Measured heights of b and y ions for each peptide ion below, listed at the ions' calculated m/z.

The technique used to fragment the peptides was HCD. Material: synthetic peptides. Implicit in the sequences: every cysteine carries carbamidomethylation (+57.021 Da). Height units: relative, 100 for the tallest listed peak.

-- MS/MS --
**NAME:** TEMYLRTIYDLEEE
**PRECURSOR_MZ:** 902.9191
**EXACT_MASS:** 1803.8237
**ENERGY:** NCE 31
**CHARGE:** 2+
peak(148.060, 36) y1
peak(231.098, 58) b2
peak(277.103, 22) y2
peak(362.138, 18) b3
peak(406.146, 10) y3
peak(519.230, 3) y4
peak(525.201, 5) b4
peak(643.808, 18) b10^2
peak(700.350, 2) b11^2
peak(794.387, 15) b6
peak(797.320, 2) y6
peak(895.434, 13) b7
peak(1008.518, 36) b8
peak(1167.553, 14) y9
peak(1171.582, 33) b9
peak(1280.637, 9) y10
peak(1286.609, 100) b10
peak(1399.693, 31) b11
peak(1443.700, 5) y11
peak(1528.735, 49) b12
peak(1574.741, 7) y12
peak(1657.778, 3) b13

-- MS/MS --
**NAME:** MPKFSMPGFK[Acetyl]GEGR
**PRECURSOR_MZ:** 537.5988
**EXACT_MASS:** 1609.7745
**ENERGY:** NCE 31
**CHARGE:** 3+
peak(175.119, 2) y1
peak(181.095, 1) y3^2
peak(229.101, 3) b2
peak(232.140, 21) y2
peak(294.659, 17) y5^2
peak(357.195, 3) b3
peak(361.183, 6) y3
peak(368.193, 10) y6^2
peak(396.704, 1) y7^2
peak(418.204, 100) y4
peak(445.230, 96) y8^2
peak(504.264, 5) b4
peak(512.243, 1) b9^2
peak(588.310, 70) y5
peak(591.296, 16) b5
peak(691.848, 5) y12^2
peak(722.336, 43) b6
peak(735.378, 29) y6
peak(740.374, 16) y13^2
peak(792.400, 50) y7
peak(876.411, 15) b8
peak(889.453, 47) y8
peak(1020.493, 2) y9
peak(1023.479, 8) b9
peak(1107.525, 5) y10
peak(1254.594, 7) y11

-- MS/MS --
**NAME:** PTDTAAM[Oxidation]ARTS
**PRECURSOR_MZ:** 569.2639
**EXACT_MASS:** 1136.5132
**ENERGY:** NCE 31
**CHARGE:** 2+
peak(199.108, 57) b2
peak(314.135, 43) b3
peak(415.182, 24) b4
peak(434.236, 24) y4
peak(486.219, 23) b5
peak(516.743, 18) b10^2
peak(581.271, 19) y5
peak(652.308, 56) y6
peak(723.345, 43) y7
peak(824.393, 41) y8
peak(939.420, 100) y9
peak(1040.468, 78) y10

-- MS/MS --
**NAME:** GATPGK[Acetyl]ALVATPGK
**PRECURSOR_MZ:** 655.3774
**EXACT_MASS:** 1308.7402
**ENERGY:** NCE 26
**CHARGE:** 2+
peak(129.066, 1) b2
peak(204.134, 1) y2
peak(230.114, 7) b3
peak(301.187, 19) y3
peak(402.235, 6) y4
peak(473.272, 4) y5
peak(540.824, 100) y11^2
peak(554.293, 2) b6
peak(572.340, 4) y6
peak(591.348, 18) y12^2
peak(685.424, 4) y7
peak(738.414, 1) b8
peak(756.461, 8) y8
peak(837.483, 1) b9
peak(908.520, 2) b10
peak(926.567, 2) y9
peak(983.588, 5) y10
peak(1009.568, 2) b11
peak(1080.641, 20) y11